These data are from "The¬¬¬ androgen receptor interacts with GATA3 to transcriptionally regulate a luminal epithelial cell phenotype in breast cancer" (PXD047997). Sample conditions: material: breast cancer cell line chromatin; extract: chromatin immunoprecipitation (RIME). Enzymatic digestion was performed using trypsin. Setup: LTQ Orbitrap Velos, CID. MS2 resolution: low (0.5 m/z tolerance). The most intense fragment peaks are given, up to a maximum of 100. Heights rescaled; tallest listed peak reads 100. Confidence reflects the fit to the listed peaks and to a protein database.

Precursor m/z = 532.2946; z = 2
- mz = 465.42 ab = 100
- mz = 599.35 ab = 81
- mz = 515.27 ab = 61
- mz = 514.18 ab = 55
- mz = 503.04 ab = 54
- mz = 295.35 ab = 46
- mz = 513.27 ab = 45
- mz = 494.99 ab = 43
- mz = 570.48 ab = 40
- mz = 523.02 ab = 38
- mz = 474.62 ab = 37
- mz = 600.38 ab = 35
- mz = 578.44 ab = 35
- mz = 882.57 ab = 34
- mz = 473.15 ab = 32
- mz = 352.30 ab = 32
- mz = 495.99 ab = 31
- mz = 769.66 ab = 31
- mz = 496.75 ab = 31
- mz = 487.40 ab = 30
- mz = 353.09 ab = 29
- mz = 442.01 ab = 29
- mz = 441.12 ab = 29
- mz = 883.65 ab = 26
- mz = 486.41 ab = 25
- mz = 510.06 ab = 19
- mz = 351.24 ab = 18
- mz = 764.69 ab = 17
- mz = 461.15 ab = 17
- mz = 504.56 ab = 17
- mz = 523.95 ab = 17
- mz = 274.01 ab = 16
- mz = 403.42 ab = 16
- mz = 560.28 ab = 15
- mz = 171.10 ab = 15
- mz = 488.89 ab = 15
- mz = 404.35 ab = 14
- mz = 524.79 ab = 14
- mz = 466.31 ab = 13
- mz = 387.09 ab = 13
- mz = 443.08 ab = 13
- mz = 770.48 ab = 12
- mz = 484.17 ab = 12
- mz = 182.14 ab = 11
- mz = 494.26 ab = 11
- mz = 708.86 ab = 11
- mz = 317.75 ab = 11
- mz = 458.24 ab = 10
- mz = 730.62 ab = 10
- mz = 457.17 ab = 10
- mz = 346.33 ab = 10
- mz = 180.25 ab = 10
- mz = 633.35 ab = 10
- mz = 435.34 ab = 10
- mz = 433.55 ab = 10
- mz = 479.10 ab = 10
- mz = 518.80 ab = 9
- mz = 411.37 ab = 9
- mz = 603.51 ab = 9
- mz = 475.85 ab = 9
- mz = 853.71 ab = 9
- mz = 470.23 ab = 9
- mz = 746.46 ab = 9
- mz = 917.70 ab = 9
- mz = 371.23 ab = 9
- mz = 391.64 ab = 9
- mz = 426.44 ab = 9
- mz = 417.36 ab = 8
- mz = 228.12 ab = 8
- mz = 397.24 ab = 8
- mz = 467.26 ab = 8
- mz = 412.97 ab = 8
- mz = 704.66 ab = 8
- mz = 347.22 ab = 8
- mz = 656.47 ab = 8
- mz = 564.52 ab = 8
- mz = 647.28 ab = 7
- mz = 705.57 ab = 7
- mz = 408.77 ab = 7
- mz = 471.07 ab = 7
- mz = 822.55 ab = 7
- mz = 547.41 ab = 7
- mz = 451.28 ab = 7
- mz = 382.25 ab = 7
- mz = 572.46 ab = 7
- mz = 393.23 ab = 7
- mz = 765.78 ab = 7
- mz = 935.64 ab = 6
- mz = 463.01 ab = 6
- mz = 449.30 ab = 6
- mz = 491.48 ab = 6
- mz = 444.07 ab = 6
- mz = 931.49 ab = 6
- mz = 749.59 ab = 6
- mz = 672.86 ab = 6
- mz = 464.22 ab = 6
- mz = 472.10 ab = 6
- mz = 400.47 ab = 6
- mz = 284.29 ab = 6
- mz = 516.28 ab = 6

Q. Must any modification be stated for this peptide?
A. No reportable modification.

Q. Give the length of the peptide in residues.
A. 9 amino acid residues.

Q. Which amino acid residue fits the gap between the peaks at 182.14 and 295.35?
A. The difference is 113.21, which corresponds to leucine or isoleucine (L/I), residue mass 113.08.

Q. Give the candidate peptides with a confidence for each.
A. GLEWIGIIY
Reliability: near certain
Other possibilities: none

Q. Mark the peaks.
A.
- 171.10: b2
- 182.14: y1
- 295.35: y2
- 465.42: y4
- 466.31: y4 M+1
- 486.41: b4
- 578.44: y5
- 599.35: b5
- 600.38: b5 M+1
- 656.47: b6
- 764.69: y6
- 765.78: y6 M+1
- 769.66: b7
- 770.48: b7 M+1
- 882.57: b8

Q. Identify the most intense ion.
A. The ion y4 gives the peak at m/z 465.42; it corresponds to the last 4 residues (GIIY), charge 1+.

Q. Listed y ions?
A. y1, y2, y4, y5 and y6.

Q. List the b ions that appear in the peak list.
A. b2, b4, b5, b6, b7 and b8.